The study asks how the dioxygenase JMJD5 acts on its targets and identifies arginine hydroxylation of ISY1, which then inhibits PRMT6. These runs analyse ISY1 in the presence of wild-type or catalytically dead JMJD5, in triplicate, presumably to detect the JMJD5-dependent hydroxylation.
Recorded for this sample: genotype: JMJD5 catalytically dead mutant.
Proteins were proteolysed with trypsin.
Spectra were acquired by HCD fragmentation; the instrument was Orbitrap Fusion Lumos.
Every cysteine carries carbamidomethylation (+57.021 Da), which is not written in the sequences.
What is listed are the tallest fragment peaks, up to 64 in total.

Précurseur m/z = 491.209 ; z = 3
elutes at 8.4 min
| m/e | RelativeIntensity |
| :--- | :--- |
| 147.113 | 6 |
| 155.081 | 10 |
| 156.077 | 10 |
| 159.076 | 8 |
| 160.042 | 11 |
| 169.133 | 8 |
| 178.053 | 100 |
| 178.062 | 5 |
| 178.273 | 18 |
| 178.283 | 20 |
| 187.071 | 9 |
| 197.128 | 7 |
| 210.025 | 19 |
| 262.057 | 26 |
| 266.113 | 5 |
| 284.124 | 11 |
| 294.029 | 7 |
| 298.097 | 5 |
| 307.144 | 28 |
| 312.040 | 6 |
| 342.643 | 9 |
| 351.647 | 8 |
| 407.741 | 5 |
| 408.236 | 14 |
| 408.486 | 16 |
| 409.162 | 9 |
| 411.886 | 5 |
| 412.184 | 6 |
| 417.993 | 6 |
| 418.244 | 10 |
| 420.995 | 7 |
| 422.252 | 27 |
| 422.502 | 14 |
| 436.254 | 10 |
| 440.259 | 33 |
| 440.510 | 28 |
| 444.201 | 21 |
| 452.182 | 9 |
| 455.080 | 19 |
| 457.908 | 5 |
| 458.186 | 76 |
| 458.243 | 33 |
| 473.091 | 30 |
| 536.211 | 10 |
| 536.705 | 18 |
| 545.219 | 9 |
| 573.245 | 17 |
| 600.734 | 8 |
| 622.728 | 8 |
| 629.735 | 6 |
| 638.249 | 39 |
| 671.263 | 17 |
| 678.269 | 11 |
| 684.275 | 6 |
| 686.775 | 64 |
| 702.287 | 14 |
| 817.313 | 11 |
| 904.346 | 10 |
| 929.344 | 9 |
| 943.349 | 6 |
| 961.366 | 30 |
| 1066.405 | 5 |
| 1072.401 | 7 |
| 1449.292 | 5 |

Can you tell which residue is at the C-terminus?
Residue: lysine (K).

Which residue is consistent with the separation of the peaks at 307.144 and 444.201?
Difference 137.057, in line with histidine (H) (residue mass 137.059).

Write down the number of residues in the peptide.
It has 13 residues.

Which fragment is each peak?
y1 = 147.11; y2 = 307.14; y3 = 444.20; y4 = 573.25; y5 = 702.29; y5^2+ = 351.65; y6 = 817.31; y6^2+ = 409.16; y7 = 904.35; y8 = 961.37; y9^2+ = 545.22; y11^2+ = 638.25; y12^2+ = 686.78; y12^3+ = 458.19; b2 = 197.13; y5-H2O = 684.28; y5-H2O^2+ = 342.64; y8-H2O = 943.35; y9-NH3 = 1072.40; y9-H2O^2+ = 536.21; y9-NH3^2+ = 536.71; y10-H2O^2+ = 600.73; y11-NH3^2+ = 629.74; a2 = 169.13; PGE-H2O internal = 266.11; PGE internal = 284.12; PGEQ internal = 412.18

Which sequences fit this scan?
VPGEQGSDEEHCK
Confidence in the match: confident, 99%
Other candidates: none in contention